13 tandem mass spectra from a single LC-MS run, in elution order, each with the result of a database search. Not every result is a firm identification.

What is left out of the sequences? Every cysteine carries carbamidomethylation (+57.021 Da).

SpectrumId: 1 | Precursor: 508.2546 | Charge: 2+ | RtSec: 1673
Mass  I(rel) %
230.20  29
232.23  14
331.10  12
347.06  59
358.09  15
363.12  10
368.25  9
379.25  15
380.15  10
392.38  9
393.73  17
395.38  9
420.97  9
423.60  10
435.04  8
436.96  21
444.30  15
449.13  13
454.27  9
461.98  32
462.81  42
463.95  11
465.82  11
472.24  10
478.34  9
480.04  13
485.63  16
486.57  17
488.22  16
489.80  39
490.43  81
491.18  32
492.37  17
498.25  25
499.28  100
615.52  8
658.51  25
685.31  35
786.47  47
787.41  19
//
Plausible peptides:
  TQTPAEGSPK	highly likely
Monoisotopic mass: 1014.4982 Da
Share of listed intensity explained: 18%
Protein: succinate dehydrogenase (sdhA, Q1D6J1)
Taxon: Myxococcus xanthus
Precursor neutral mass: 1014.495 Da
Peak labels:
230.20  b2
331.10  b3 or y3
393.73  y8++
685.31  y7 or b7
786.47  y8
787.41  y8 13C

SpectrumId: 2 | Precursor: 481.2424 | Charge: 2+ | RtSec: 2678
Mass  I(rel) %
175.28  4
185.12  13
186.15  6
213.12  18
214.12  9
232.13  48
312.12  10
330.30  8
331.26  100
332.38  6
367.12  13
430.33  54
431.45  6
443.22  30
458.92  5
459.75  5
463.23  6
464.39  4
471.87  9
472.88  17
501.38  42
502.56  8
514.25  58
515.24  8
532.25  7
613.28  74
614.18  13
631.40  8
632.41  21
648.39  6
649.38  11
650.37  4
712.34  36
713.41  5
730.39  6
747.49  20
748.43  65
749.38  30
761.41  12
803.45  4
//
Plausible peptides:
  EAEMAVVGR	almost certain
Monoisotopic mass: 960.4699 Da
Share of listed intensity explained: 68%
Protein: Serine hydroxymethyltransferase (glyA, Q1D345)
Taxon: Myxococcus xanthus
Precursor neutral mass: 960.470 Da
Peak labels:
175.28  y1
232.13  y2
312.12  b3-H2O
330.30  b3
331.26  y3
430.33  y4
431.45  y4 13C
443.22  b4-H2O
501.38  y5
502.56  y5 13C
514.25  b5-H2O
515.24  b5-H2O 13C
532.25  b5
613.28  b6-H2O
614.18  b6-H2O 13C
631.40  b6
632.41  y6
712.34  b7-H2O
730.39  b7
761.41  y7

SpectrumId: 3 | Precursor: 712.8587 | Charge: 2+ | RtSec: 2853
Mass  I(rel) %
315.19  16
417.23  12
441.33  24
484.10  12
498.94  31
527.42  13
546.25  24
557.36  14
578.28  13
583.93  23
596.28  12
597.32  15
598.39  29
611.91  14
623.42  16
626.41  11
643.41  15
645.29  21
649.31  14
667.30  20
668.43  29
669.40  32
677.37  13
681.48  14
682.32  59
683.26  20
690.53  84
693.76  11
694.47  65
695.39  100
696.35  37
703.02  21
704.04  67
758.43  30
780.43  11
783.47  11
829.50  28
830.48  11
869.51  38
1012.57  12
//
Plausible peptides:
  EELSHALVENQR	almost certain
Monoisotopic mass: 1423.7056 Da
Share of listed intensity explained: 29%
Protein: Membrane protein (MXAN_5028, Q1D2E0)
Taxon: Myxococcus xanthus
Precursor neutral mass: 1423.703 Da
Peak labels:
417.23  y3
527.42  y9++
546.25  y4
578.28  b5-H2O
583.93  y10++
596.28  b5
645.29  y5
649.31  b6-H2O
667.30  b6
704.04  p-H2O++
758.43  y6
780.43  b7
829.50  y7
830.48  y7 13C

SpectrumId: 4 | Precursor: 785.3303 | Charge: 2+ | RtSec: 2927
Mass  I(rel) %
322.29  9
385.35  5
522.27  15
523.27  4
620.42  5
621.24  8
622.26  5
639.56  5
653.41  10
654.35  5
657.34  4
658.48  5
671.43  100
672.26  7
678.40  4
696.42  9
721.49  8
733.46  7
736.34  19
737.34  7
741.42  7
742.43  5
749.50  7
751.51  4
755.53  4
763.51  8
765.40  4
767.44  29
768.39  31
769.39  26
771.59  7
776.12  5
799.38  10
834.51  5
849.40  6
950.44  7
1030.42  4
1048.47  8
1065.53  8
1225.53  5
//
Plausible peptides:
  GADTCDTLDVCGASK	almost certain
Monoisotopic mass: 1568.6447 Da
Share of listed intensity explained: 21%
Protein: Metal dependent amidohydrolase (MXAN_0886, Q1DDX6)
Taxon: Myxococcus xanthus
Precursor neutral mass: 1568.646 Da
Peak labels:
522.27  y5
523.27  y5 13C
620.42  b6
621.24  y6
736.34  y7
737.34  y7 13C
834.51  b8
849.40  y8
950.44  y9
1030.42  b10-H2O
1065.53  y10
1225.53  y11

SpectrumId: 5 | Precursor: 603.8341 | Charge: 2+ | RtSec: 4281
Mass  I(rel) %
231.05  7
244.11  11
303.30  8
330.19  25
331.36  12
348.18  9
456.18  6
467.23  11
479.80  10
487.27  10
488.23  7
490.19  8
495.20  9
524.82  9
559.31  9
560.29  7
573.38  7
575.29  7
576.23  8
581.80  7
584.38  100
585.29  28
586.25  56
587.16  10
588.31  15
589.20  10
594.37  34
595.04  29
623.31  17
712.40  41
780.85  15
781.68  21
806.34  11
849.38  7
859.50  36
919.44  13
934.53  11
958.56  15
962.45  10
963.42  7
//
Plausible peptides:
  FTVFQPALQR	almost certain
Monoisotopic mass: 1205.6557 Da
Share of listed intensity explained: 54%
Protein: Metal-dependent carboxypeptidase (MXAN_5988, Q1CZQ0)
Taxon: Myxococcus xanthus
Precursor neutral mass: 1205.654 Da
Peak labels:
231.05  b2-H2O
303.30  y2
330.19  b3-H2O
348.18  b3
467.23  a4
479.80  y8++
487.27  y4
495.20  b4
584.38  y5
585.29  y5 13C
594.37  p-H2O++
623.31  b5
712.40  y6
859.50  y7
958.56  y8

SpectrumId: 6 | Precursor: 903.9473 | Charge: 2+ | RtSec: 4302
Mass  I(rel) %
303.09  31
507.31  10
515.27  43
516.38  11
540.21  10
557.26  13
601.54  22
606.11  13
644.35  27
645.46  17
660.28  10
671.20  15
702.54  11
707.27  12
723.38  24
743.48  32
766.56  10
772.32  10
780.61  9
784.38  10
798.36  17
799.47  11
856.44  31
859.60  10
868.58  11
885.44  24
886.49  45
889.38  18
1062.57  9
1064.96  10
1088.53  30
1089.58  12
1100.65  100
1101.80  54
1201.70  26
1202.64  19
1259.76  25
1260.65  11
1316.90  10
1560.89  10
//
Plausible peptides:
  VFDEDTPFIVEPDKR	almost certain
Monoisotopic mass: 1805.8836 Da
Share of listed intensity explained: 56%
Protein: Male sterility protein-like protein (MXAN_5469, Q1D161)
Taxon: Myxococcus xanthus
Precursor neutral mass: 1805.880 Da
Peak labels:
303.09  y2
515.27  y4
516.38  y4 13C
601.54  y10++
606.11  b5
644.35  y5
707.27  b6
723.38  y12++
743.48  y6
856.44  y7
1100.65  y9
1101.80  y9 13C
1201.70  y10
1202.64  y10 13C
1316.90  y11
1560.89  y13

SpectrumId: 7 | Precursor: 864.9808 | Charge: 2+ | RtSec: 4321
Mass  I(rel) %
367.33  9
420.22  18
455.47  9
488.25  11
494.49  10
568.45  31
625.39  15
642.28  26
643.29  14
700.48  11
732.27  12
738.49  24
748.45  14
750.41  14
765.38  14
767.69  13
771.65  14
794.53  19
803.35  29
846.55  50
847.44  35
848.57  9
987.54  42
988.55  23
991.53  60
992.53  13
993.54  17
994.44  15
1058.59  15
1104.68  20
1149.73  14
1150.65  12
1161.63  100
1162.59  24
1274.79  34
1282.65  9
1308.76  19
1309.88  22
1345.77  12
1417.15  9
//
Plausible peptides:
  AQLAALGIENNTISSVK	almost certain
Monoisotopic mass: 1727.9418 Da
Share of listed intensity explained: 48%
Protein: Development-specific protein S (tps, P02966)
Taxon: Myxococcus xanthus
Precursor neutral mass: 1727.947 Da
Peak labels:
367.33  b4-NH3
420.22  y4
568.45  b6
625.39  b7
738.49  b8
748.45  y7
765.38  y15++
991.53  y9
992.53  y9 13C
1104.68  y10
1161.63  y11
1162.59  y11 13C
1274.79  y12
1309.88  b13
1345.77  y13

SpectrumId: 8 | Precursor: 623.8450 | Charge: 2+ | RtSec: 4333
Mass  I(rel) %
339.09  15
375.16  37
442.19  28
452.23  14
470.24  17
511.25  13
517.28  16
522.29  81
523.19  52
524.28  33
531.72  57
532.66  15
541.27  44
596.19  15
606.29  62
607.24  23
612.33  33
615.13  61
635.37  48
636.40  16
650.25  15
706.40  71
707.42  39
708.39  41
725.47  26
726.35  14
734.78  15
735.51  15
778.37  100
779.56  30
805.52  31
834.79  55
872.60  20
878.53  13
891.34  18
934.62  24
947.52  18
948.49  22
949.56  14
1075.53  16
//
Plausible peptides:
  LAQEVALFAER	almost certain
Monoisotopic mass: 1245.6717 Da
Share of listed intensity explained: 52%
Protein: YicC family protein (MXAN_4706, Q1D3A5)
Taxon: Myxococcus xanthus
Precursor neutral mass: 1245.675 Da
Peak labels:
375.16  y3
442.19  b4
522.29  y4
531.72  y9++
541.27  b5
612.33  b6
615.13  p-H2O++
635.37  y5
636.40  y5 13C
706.40  y6
707.42  y6 13C
708.39  b7-NH3
725.47  b7
726.35  b7 13C
805.52  y7
872.60  b8
934.62  y8

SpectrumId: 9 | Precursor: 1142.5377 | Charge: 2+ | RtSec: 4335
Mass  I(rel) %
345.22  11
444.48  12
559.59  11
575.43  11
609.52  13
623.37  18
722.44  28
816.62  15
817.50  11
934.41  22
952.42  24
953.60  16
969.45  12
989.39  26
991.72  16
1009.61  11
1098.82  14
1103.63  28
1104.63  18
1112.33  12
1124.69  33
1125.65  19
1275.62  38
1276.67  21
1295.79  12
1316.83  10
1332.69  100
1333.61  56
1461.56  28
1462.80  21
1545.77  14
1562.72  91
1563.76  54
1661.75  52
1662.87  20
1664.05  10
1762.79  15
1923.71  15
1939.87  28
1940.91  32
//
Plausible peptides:
  IYAAGFVTEGGDNGDNQMVVAR	almost certain
Monoisotopic mass: 2283.0590 Da
Share of listed intensity explained: 77%
Protein: Conserved domain protein (MXAN_5024, Q1D2E4)
Taxon: Myxococcus xanthus
Precursor neutral mass: 2283.061 Da
Peak labels:
345.22  y3
444.48  y4
575.43  y5
623.37  b6
722.44  b7
817.50  y7
934.41  b9-H2O
952.42  b9
953.60  b9 13C
989.39  y9
1009.61  b10
1103.63  y10
1104.63  y10 13C
1275.62  y12
1276.67  y12 13C
1332.69  y13
1333.61  y13 13C
1461.56  y14
1545.77  y15-NH3
1562.72  y15
1563.76  y15 13C
1661.75  y16
1662.87  y16 13C
1939.87  b19
1940.91  b19 13C

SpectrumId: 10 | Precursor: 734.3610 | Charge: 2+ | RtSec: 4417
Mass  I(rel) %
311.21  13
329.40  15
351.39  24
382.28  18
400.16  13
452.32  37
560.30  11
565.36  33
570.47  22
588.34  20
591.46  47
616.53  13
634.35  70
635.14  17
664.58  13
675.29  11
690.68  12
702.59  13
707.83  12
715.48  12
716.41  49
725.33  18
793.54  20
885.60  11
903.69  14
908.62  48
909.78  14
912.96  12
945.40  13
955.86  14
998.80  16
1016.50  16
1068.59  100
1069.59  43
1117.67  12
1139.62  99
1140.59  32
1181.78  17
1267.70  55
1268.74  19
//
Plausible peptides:
  SLGAACDEVLTGFK	almost certain
Monoisotopic mass: 1466.7075 Da
Share of listed intensity explained: 75%
Protein: Phosphoglucomutase/phosphomannomutase (MXAN_5717, Q1D0G8)
Taxon: Myxococcus xanthus
Precursor neutral mass: 1466.707 Da
Peak labels:
311.21  b4-H2O
329.40  b4
351.39  y3
382.28  b5-H2O
400.16  b5
452.32  y4
560.30  b6
565.36  y5
570.47  y10++
634.35  y12++
664.58  y6
675.29  b7
725.33  p-H2O++
793.54  y7
885.60  b9-H2O
903.69  b9
908.62  y8
909.78  y8 13C
1016.50  b10
1068.59  y9
1069.59  y9 13C
1117.67  b11
1139.62  y10
1140.59  y10 13C
1267.70  y12
1268.74  y12 13C

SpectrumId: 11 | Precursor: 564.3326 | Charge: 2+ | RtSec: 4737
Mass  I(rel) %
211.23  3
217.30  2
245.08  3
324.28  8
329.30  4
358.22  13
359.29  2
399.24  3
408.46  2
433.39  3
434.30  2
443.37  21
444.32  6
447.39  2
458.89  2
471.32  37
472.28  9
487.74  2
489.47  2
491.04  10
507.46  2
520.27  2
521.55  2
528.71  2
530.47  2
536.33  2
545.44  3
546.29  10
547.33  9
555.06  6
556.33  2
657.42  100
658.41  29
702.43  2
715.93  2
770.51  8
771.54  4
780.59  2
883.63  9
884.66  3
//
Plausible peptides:
  FPLIPLSANR	almost certain
Monoisotopic mass: 1126.6499 Da
Share of listed intensity explained: 77%
Protein: Acyl-CoA dehydrogenase (MXAN_4671, Q1D3D6)
Taxon: Myxococcus xanthus
Precursor neutral mass: 1126.651 Da
Peak labels:
245.08  b2
329.30  y6++
358.22  b3
359.29  b3 13C
433.39  y8-H2O++
443.37  a4
447.39  y4
471.32  b4
472.28  b4 13C
491.04  y9++
657.42  y6
658.41  y6 13C
770.51  y7
771.54  y7 13C
883.63  y8
884.66  y8 13C

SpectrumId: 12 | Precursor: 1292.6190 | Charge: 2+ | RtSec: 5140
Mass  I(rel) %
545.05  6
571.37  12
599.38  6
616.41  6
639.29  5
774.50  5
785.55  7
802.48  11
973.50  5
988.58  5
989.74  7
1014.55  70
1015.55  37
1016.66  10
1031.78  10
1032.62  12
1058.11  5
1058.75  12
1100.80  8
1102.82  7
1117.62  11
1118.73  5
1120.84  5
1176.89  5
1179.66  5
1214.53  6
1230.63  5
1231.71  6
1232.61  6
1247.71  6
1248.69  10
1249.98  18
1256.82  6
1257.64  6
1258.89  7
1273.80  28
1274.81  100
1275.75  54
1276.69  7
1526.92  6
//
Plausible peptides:
  LPDEGVELYDEEHGPLWTVETR	about even
  SFFSEKDRYSSFANEIGFAPER	less likely
Precursor neutral mass: 2583.223 Da
Peak labels (best match):
774.50  y6-NH3
988.58  a9
1058.75  y9

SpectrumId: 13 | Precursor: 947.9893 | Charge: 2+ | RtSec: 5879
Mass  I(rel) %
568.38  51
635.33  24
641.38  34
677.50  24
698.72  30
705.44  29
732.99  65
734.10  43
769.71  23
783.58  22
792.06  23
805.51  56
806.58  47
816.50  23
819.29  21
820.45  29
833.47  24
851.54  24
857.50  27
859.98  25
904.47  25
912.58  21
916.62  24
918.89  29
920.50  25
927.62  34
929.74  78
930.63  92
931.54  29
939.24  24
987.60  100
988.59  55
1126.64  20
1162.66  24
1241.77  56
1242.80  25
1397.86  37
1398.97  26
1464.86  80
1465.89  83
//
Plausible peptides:
  VDVLAGVDSAYGLMSELR	highly likely
Monoisotopic mass: 1893.9506 Da
Share of listed intensity explained: 20%
Protein: Uncharacterized protein (MXAN_1353, Q1DCL3)
Taxon: Myxococcus xanthus
Precursor neutral mass: 1893.964 Da
Peak labels:
635.33  y5
769.71  b8
805.51  y7
927.62  b10
939.24  p-H2O++
1126.64  y10
1241.77  y11
1397.86  y13
1398.97  y13 13C

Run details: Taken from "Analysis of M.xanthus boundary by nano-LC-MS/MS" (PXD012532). The sample originates from Myxococcus xanthus DK 1622. Colony cells at interaction zone scraped from CTT agar, sonicated in PBS, reduced/alkylated, filter desalted, trypsin in-solution digest, ZipTip C18; nano-LC C18 (Reprosil) 120 min gradient, LTQ Orbitrap Velos Pro, DDA top10 CID. Sample conditions: strain: DK1622; material: colony cells from interaction zone; medium: CTT agar (1.5%); pairing: wild type with wild type (non-boundary); genotype: wild type. For digestion, trypsin was used. Acquired on LTQ Orbitrap Velos with CID. MS2 resolution: low (0.5 m/z tolerance).